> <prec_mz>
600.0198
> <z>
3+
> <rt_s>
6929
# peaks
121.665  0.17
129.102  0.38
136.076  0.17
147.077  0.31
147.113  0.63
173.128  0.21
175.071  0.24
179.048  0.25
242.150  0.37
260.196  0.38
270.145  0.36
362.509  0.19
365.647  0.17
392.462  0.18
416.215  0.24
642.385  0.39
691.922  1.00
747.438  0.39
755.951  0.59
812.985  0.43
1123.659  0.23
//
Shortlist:
1) SSLQVEVERLQGLVLK [fairly confident, 90%]
Mods: none; Error: +0.9 ppm; Intensity explained: 73%; Bonds covered: 6 of 15; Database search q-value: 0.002; From protein: Serine/threonine-protein kinase Nek9 (NEK9, Q8TD19); Peptide ends: one end was not made by the enzyme; Stretches of unproven order: E6-V14
Fragment assignments: 691.922 -> y12^2; 147.113 -> y1; 755.951 -> y13^2; 747.438 -> y13-NH3^2; 642.385 -> y11^2; 260.196 -> y2; 129.102 -> y1-H2O; 242.150 -> LQ internal; 270.145 -> b3-H2O; 147.077 -> a2; 175.071 -> b2; 416.215 -> b4

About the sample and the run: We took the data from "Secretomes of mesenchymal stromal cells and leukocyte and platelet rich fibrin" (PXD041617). Organism(s): Homo sapiens. Conditions of this sample: material: L-PRF conditioned medium; extract: conditioned medium, 3 kDa ultrafiltration. Digestion enzyme: trypsin. MS/MS on LTQ Orbitrap Elite, fragmentation by HCD.